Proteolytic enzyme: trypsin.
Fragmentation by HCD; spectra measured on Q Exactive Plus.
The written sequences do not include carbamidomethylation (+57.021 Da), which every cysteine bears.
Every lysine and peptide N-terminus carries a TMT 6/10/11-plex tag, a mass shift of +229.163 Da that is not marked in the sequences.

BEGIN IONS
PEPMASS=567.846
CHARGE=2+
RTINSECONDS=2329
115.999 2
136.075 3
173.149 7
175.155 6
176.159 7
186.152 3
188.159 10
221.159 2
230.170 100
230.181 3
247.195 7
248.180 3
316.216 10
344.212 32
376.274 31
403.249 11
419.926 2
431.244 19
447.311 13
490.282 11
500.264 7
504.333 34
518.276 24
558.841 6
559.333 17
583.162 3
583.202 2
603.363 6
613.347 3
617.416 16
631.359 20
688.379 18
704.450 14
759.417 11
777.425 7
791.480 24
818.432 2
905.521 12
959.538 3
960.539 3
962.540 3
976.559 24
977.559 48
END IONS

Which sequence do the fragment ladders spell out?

Precursor m/z 567.846 at 2+ works out to 1133.677 Da neutral mass.

Beginning at water plus a proton (19.018), read the y ions from the C-terminus:
y1 376.274: +357.256 = K(+229.16)
y2 447.311: +71.037 = A
y3 504.333: +57.022 = G
y4 617.416: +113.083 = L/I
y5 704.450: +87.034 = S
y6 791.480: +87.030 = S
MH+ exceeds the last y ion by 343.20, corresponding to N with the terminal +229.16

b ladder, read from the N-terminal end, beginning with a proton (1.007):
b1 344.212: +343.205 = N with the terminal +229.16
b2 431.244: +87.032 = S
b3 518.276: +87.032 = S
b4 631.359: +113.083 = L/I
b5 688.379: +57.020 = G
b6 759.417: +71.038 = A
What remains between the final b ion and the whole peptide (MH+, less water)? 357.26 = K(+229.16)

The matched peptide reads NSSLGAK and has a calculated mass of 1133.681 Da. The mass differences alone cannot distinguish L from I.

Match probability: 99%
Labelled peaks: 376.274 y1, 447.311 y2, 504.333 y3, 617.416 y4, 704.450 y5, 791.480 y6, 344.212 b1, 431.244 b2, 518.276 b3, 631.359 b4, 688.379 b5, 759.417 b6, 500.264 b3-H2O, 613.347 b4-H2O, 316.216 a1, 403.249 a2, 490.282 a3, 603.363 a4, 558.841 p-H2O++, 559.333 p-NH3++, 230.170 intact tag